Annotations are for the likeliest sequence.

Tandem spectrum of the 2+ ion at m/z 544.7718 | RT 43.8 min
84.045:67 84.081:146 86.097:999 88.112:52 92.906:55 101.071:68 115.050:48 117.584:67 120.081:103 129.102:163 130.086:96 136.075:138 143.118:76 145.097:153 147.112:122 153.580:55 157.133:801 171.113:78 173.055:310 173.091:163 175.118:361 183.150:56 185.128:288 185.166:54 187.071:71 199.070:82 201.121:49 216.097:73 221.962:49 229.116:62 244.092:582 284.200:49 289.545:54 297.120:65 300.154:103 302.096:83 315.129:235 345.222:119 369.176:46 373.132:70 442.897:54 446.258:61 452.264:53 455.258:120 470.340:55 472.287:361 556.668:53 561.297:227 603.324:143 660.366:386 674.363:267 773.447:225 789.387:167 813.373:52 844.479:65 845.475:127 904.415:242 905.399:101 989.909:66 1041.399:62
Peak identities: 86.097: imm(L/I), 157.133: a2, 175.118: y1, 472.287: y4, 185.128: b2, 674.363: y6, 904.415: y8, 789.387: y7, 603.324: y5, 455.258: y4-NH3, 300.154: b3, 302.096: int DDA, 187.071: int DA, 229.116: int LD, 201.121: int TV
Matches:
1. ALDDAMPTVR	0.99
Modified residues: none | Calculated monoisotopic mass: 1087.5332 Da | Precursor mass error: -3.8 ppm | Bonds covered: 6 of 9 | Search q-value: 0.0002 | Neutral mass: 1087.529 Da | Order taken from the database: A1-L2, P7-V9
Probable co-eluting peptide: DGAALVSEGIR, charge 2, m/z 544.29; its peaks: 173.055: b2, 244.092: b3, 315.129: b4, 345.222: y3, 561.297: y5, 660.366: y6, 773.447: y7, 844.479: y8

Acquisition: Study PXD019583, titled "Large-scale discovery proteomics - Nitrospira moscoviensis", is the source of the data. The sample was sourced from Nitrospira moscoviensis. The protease here was trypsin. Mass spectrometer: Q Exactive.